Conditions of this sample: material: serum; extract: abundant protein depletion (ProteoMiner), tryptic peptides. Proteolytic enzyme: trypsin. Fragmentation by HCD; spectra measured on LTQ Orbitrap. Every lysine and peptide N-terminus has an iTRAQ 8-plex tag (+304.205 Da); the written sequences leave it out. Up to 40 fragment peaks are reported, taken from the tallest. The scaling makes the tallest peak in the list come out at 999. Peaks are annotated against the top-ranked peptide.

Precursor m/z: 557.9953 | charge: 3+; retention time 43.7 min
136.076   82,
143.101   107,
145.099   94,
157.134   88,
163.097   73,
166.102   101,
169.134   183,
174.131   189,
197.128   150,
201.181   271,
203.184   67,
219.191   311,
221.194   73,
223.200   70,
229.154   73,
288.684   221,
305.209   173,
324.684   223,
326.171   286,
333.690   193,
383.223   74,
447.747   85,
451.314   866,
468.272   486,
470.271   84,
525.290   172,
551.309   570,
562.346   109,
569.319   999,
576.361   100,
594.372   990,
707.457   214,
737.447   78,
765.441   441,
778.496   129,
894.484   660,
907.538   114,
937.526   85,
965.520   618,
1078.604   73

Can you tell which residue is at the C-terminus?
K = lysine.

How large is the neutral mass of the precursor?
Mass (neutral) 1670.964 Da, computed as (m/z − 1.00728) × 3.

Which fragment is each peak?
136.076 -> Imm-Y; 169.134 -> int. PV-CO; 197.128 -> int. PV; 288.684 -> y2-H2O²⁺; 305.209 -> intact tag; 326.171 -> int. PVE; 451.314 -> y1; 468.272 -> b1; 551.309 -> b2-H2O; 569.319 -> b2; 576.361 -> y2-H2O; 594.372 -> y2; 707.457 -> y3; 737.447 -> a4; 765.441 -> b4; 778.496 -> y4; 894.484 -> b5; 907.538 -> y5; 937.526 -> a6; 965.520 -> b6; 1078.604 -> b7

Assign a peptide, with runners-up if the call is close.
YTPVEAIE(+14.02)K
Estimated confidence: 90%
Other candidates: none close

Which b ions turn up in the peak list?
b1, b2, b4, b5, b6 and b7.

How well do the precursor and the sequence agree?
Error -3.8 ppm vs. calculated m/z 557.9974.

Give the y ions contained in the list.
y1, y2, y3, y4 and y5.